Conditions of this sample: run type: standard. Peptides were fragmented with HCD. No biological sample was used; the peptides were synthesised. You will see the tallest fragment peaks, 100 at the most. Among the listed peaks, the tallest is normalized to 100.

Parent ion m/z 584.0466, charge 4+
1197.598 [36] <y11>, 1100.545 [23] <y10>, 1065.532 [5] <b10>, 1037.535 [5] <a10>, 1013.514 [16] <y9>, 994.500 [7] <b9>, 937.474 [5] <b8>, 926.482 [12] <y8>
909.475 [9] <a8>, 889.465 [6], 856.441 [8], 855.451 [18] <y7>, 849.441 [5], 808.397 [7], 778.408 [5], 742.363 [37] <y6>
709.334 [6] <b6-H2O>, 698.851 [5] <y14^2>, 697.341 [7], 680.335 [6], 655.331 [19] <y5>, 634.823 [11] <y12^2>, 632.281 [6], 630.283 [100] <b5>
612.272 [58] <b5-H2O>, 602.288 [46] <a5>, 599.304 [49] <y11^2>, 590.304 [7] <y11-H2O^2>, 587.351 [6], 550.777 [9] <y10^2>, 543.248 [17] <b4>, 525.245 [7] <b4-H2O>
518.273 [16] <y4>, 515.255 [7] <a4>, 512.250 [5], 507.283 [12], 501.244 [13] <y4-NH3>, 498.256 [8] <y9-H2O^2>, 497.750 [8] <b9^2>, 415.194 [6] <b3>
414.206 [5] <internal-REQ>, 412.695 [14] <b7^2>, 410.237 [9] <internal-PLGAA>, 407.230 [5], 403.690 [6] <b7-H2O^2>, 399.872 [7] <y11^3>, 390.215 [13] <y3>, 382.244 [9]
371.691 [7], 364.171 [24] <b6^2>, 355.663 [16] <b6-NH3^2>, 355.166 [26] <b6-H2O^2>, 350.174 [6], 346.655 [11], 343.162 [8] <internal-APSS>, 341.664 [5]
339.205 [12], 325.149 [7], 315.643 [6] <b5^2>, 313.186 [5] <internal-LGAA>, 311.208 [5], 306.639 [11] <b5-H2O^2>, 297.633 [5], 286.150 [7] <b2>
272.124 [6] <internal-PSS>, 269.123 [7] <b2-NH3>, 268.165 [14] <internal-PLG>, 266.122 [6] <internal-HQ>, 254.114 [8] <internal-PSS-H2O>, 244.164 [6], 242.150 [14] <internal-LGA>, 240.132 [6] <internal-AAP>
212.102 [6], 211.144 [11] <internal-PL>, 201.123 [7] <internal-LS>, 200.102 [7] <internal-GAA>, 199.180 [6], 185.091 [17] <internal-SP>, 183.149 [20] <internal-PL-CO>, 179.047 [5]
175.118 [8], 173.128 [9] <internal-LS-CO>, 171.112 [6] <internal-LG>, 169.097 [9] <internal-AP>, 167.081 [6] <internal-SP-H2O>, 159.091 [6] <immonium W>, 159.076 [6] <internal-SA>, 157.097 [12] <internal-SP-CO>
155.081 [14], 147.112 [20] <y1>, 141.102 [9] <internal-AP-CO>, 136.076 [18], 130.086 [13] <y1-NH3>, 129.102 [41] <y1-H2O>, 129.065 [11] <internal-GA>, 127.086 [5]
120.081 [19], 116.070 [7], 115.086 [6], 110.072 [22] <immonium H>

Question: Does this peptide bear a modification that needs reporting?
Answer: Nope.

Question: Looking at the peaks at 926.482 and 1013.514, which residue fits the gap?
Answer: The observed gap, 87.032, agrees with the residue mass of serine (S), 87.032.

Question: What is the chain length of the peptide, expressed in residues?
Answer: 22 amino acid residues.

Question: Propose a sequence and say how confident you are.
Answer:
1) EREQSPPLGAAPSSALSHQGWK	very high

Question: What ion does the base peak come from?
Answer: The ion b5 gives the peak at m/z 630.283; it corresponds to the first 5 residues (EREQS), charge 1+.

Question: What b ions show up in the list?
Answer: b2, b3, b4, b5, b6, b7, b8, b9 and b10.